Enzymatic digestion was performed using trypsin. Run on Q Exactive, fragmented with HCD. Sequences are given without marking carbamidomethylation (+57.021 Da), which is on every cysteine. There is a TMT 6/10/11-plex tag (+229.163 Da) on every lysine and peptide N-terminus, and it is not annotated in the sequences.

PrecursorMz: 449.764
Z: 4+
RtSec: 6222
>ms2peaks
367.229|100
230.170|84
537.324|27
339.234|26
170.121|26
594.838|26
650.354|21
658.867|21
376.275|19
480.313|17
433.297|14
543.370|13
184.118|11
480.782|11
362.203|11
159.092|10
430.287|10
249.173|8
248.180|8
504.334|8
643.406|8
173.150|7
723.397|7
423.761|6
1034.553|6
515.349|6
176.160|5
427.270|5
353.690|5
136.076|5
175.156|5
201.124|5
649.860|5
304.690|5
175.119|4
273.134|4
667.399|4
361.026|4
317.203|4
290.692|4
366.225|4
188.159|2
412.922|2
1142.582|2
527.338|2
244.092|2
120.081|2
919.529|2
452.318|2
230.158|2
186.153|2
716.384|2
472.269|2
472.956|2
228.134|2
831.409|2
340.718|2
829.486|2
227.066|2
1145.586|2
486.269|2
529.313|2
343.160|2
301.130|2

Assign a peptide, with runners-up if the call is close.
HIQDLNWQRK, confident

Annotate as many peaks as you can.
- y1, 376.275
- y4 2+, 423.761
- y5 2+, 480.782
- y6 2+, 537.324
- y7 2+, 594.838
- y8 2+, 658.867
- b1, 367.229
- b1 2+, 184.118
- b2, 480.313
- b3 2+, 304.690
- b4, 723.397
- b4 2+, 362.203
- y2-NH3, 515.349
- y3-NH3, 643.406
- y4-NH3, 829.486
- y5-NH3 2+, 472.269
- y8-H2O 2+, 649.860
- y8-NH3 2+, 650.354
- b4-NH3 2+, 353.690
- a1, 339.234
- a2, 452.318
- LN internal, 228.134
- QD internal, 244.092
- NW-CO internal, 273.134
- NW internal, 301.130
- DLN internal, 343.160
- imm(W), 159.092
- tag ion, 230.170

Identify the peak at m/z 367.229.
That's b1 at m/z 367.229, in other words the first residue (H), charge 1+.